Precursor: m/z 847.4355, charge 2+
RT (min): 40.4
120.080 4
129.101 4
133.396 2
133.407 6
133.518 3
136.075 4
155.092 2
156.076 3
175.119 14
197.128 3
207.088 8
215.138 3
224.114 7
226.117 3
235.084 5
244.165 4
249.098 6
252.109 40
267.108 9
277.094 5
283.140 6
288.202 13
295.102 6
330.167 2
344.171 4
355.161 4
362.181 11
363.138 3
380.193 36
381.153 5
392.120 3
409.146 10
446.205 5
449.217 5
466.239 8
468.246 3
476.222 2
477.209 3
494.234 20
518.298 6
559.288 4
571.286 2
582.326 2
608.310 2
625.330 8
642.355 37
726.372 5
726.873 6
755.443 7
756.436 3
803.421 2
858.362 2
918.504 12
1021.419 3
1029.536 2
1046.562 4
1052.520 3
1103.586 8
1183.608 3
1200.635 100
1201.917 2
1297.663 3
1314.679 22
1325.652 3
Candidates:
- LEHNPGQYIPQELR (near certain)
Precursor mass error: -1.1 ppm
Intensity explained: 80%
Protein match: Fumarate hydratase class I, anaerobic (fumB, P14407)
Position in protein: 338-351
Species: Escherichia coli
Order not fixed by the main ion series: L1-E2, P10-E12
Annotation: 136.075 [immonium Y], 175.119 [y1], 215.138 [a2], 224.114 [internal-HN-CO], 226.117 [internal-PQ], 249.098 [internal-EH-H2O], 252.109 [internal-HN], 267.108 [internal-EH], 283.140 [internal-PGQ], 288.202 [y2], 355.161 [internal-PQE], 362.181 [b3-H2O], 363.138 [internal-EHN-H2O], 380.193 [b3], 381.153 [internal-EHN], 446.205 [internal-PGQY], 466.239 [a4], 468.246 [internal-IPQE], 476.222 [b4-H2O], 477.209 [b4-NH3], 494.234 [b4], 559.288 [internal-PGQYI], 625.330 [y5-NH3], 642.355 [y5], 726.372 [y12 2+], 726.873 [y12 2+ 13C], 755.443 [y6], 918.504 [y7], 1029.536 [y8-NH3], 1046.562 [y8], 1052.520 [b9], 1103.586 [y9], 1183.608 [y10-NH3], 1200.635 [y10], 1297.663 [y11-NH3], 1314.679 [y11]

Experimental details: Sampled organism(s): Escherichia coli. The proteins had been digested by trypsin. Precursors were fragmented using HCD; instrument: Q Exactive.